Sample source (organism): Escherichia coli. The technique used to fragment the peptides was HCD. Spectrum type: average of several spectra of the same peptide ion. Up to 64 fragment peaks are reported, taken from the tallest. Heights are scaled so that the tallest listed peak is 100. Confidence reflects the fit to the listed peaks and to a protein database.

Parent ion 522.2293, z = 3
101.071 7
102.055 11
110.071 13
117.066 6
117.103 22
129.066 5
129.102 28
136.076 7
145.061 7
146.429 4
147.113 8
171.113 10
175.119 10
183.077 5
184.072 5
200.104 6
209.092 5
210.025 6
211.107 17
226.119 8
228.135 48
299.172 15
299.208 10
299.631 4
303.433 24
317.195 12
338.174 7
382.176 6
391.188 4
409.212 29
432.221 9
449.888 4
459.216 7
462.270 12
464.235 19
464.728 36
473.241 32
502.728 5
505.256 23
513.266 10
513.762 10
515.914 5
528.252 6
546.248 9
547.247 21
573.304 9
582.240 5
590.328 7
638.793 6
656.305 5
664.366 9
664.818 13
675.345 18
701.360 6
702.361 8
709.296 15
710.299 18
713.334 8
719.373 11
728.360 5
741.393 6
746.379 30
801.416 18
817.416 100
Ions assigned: 175.119 = y1, 391.188 = y3, 528.252 = y4, 656.305 = y5, 713.334 = y6, 459.216 = y8^2, 502.728 = y9^2, 546.248 = y10^2, 638.793 = y12^2, 145.061 = b2, 184.072 = b3-H2O, 117.066 = a2, 101.071 = Q immonium, 102.055 = E immonium, 110.071 = H immonium
Candidate: GSGSGQSSGFGQHESR, probability 0.90
Molecular formula: C61H93N23O26
Matched intensity: 13%
Bonds covered: 10 of 15
Residues the ladder does not order: G1-S2, G3-S4, G5-Q6, G9-F10, E14-S15